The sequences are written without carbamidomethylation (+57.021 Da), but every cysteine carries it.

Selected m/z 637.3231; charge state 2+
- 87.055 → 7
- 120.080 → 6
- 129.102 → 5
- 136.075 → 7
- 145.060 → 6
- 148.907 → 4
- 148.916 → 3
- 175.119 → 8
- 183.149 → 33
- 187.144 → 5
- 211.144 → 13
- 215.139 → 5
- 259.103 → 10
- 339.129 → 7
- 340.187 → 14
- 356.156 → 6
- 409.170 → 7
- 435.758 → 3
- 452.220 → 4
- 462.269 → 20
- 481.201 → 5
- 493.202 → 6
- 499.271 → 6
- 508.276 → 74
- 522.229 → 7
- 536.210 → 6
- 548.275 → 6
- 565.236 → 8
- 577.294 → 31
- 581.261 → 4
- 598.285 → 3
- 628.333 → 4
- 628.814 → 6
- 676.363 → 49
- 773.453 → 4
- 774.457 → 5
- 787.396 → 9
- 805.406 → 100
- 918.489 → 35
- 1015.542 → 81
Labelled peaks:
y1: 175.119
y4: 462.269
y5: 577.294
y6: 676.363
y7: 805.406
y8: 918.489
y9: 1015.542
y9^2+: 508.276
b2: 145.060
b3: 259.103
b4: 356.156
b6: 598.285
y7-H2O: 787.396
y9-H2O^2+: 499.271
b4-NH3: 339.129
b5-NH3: 452.220
b6-NH3: 581.261
precursor-NH3^2+: 628.814
int PI-CO: 183.149
int PI: 211.144
int PIE: 340.187
immonium N: 87.055
Sequence: SGNPIEVDSSLR
Estimated probability: 99%
Modified residues: none
Chemical formula: C52H88N16O21
Monoisotopic mass: 1272.6310 Da
Mass error: +0.5 ppm
Matched intensity: 84%
Bonds covered: 8 of 11
Species: Pisum sativum
Precursor neutral mass: 1272.632 Da

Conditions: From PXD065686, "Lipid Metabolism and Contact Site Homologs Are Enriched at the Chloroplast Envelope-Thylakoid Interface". Biological source: Lathyrus oleraceus. Sample details: material: chloroplast membrane fraction; extract: sucrose gradient membrane fraction, in-gel tryptic digest. The proteins had been digested by trypsin. Recorded on Orbitrap Eclipse.